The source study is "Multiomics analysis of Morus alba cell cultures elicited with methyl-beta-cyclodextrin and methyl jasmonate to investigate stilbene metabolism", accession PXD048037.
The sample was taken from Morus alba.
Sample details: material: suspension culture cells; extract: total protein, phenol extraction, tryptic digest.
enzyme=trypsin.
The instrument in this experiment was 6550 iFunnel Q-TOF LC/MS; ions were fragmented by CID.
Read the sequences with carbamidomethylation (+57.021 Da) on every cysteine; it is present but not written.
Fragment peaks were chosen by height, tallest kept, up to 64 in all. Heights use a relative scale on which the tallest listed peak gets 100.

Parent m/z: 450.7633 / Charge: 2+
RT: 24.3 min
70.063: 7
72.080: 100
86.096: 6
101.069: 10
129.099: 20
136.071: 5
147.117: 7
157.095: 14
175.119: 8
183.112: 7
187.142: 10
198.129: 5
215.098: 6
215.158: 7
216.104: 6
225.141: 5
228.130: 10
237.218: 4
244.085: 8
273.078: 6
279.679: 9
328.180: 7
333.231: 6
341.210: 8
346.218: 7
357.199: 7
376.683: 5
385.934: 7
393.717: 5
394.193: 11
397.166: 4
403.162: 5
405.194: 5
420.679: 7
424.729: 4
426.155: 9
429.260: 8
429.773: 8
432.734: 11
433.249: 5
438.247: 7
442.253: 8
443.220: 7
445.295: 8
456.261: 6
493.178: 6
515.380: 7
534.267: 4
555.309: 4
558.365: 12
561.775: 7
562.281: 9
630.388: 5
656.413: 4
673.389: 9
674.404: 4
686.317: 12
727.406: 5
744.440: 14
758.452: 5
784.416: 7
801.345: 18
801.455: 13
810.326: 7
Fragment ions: 175.119 y1, 346.218 y2, 445.295 y3, 558.365 y4, 673.389 y5, 744.440 y6, 801.455 y7, 157.095 b2, 228.130 b3, 555.309 b6, 727.406 y6-NH3, 784.416 y7-NH3, 129.099 a2, 442.253 p-NH3(2+), 72.080 immonium V, 86.096 immonium L/I
Possible sequences:
1. VGADIVK[Carbamyl]R | 0.90
Modifications: carbamylation on K7
Calculated monoisotopic mass: 899.5189 Da
Error: -7.6 ppm
Backbone bonds with an ion: 7 of 7
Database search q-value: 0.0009
Observed mass: 899.512 Da